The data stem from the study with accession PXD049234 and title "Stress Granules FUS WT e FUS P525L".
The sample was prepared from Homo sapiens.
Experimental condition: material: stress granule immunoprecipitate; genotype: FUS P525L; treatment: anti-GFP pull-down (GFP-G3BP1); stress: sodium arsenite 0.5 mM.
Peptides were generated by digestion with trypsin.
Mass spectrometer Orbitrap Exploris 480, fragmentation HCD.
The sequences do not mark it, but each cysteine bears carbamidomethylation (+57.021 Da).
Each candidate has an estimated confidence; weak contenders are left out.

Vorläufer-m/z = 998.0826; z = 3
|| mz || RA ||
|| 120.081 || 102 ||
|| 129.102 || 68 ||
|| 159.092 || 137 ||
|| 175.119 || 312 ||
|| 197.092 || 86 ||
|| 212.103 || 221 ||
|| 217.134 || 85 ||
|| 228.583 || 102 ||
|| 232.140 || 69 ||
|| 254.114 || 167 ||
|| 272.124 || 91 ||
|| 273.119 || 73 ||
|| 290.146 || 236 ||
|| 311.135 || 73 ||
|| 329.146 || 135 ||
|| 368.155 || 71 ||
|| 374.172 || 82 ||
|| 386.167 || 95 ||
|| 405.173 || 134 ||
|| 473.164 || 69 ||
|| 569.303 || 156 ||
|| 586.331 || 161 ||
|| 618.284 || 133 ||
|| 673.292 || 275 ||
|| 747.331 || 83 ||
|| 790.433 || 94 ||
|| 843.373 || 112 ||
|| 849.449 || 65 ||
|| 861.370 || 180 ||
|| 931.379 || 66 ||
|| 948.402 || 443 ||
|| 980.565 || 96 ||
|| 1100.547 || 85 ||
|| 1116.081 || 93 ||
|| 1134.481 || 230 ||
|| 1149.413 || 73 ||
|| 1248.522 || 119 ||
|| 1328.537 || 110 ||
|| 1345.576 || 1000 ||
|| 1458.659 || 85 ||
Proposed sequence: [Acetyl]-ATGGGPFEDGMNDQDLPNWSNENVDDR (secure, 99%)
Modifications: acetylation on the N-terminus | Monoisotopic mass: 2991.2213 Da | Precursor error: +1.6 ppm | Intensity explained: 77% | Protein match: Pericentriolar material 1 protein (PCM1, Q15154) | Organism: Homo sapiens
What each peak is: 120.081 is imm F; 159.092 is imm W; 175.119 is y1; 197.092 is b2-H2O; 212.103 is internal PN; 254.114 is b3-H2O; 272.124 is b3; 273.119 is y2-NH3; 290.146 is y2; 311.135 is b4-H2O; 329.146 is b4; 368.155 is b5-H2O; 374.172 is y6++; 386.167 is b5; 405.173 is y3; 473.164 is internal NDQD; 618.284 is y5; 673.292 is y11++; 747.331 is y6; 861.370 is y7; 931.379 is b10; 948.402 is y8; 1134.481 is y9; 1248.522 is y10; 1345.576 is y11; 1458.659 is y12